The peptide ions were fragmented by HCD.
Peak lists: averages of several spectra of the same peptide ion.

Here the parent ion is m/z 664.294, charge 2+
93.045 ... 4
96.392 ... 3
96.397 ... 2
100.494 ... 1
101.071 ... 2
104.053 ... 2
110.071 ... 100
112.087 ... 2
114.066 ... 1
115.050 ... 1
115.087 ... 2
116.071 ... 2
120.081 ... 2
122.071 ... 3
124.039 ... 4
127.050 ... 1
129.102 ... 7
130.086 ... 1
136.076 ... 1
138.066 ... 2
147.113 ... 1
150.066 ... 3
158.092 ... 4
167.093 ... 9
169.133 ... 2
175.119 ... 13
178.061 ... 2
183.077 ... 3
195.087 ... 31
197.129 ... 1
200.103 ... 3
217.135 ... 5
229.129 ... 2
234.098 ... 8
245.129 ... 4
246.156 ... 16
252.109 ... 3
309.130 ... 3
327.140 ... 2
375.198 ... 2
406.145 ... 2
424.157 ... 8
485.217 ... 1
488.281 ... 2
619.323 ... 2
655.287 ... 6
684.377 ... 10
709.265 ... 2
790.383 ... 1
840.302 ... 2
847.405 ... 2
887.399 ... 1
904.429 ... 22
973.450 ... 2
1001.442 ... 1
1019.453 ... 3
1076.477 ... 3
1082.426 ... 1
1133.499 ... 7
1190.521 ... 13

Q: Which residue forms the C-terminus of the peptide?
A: R, that is, arginine.

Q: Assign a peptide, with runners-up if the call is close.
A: HGGGN(deam)GGGNMLEAR
Confidence in the match: almost certain, 99%

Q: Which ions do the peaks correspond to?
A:
  175.119 y(1) +R
  246.156 y(2) +A
  375.198 y(3) +E
  488.281 y(4) +L
  619.323 y(5) +M
  790.383 y(7) +GN
  847.405 y(8) +G
  904.429 y(9) +G
  1019.453 y(10) +N(deam)
  1076.477 y(11) +G
  1133.499 y(12) +G
  1190.521 y(13) +G
  195.087 b(2) +HG
  252.109 b(3) +G
  309.130 b(4) +G
  424.157 b(5) +N(deam)
  709.265 b(9)
  840.302 b(10) +M
  1082.426 b(12) +LE
  158.092 y(1)-NH3
  229.129 y(2)-NH3
  887.399 y(9)-NH3
  1001.442 y(10)-H2O
  234.098 b(3)-H2O
  406.145 b(5)-H2O
  167.093 a(2)
  655.287 precursor-H2O 2+
  115.050 int(GG)
  217.135 int(ML-CO)
  245.129 int(ML)
  104.053 immonium M
  110.071 immonium H
  112.087 immonium R-NH3